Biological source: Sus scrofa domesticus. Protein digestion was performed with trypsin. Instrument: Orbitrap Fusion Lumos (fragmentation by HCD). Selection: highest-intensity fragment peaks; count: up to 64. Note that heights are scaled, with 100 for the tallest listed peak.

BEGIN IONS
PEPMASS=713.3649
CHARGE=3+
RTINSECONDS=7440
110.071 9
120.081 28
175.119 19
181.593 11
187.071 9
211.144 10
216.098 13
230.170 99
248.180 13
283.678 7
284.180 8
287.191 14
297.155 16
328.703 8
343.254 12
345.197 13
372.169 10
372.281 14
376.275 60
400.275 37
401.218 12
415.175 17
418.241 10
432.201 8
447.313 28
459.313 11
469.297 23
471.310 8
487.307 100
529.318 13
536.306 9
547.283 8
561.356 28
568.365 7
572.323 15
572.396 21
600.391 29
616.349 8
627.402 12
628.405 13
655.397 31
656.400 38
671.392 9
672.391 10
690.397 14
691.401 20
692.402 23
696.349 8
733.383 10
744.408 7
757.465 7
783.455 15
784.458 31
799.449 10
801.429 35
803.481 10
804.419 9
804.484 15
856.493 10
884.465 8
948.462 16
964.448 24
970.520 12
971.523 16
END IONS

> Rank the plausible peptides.
[TMT6plex]-GIESQGM[Oxidation]LLC[Carbamidomethyl]ASVEGVSR (very strong, 99%)

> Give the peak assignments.
y1 175.119 | whole tag 230.170 | b1 287.191 | a2 372.281 | b2 400.275 | y4-NH3 401.218 | y4 418.241 | b3 529.318 | y5 547.283 | b4 616.349 | y7 733.383 | b5 744.408 | b6 801.429 | y8 804.419 | b7-CH4SO 884.465 | b7 948.462 | y9 964.448
Likely interfering peptide: [TMT6plex]-GLSPAQADSQFLENAK[TMT6plex], 3+, precursor 712.06. Ions: y1 376.275 | y2 447.313 | b3 487.307 | y3 561.356 | b5 655.397 | y4 690.397 | b6 783.455 | y5 803.481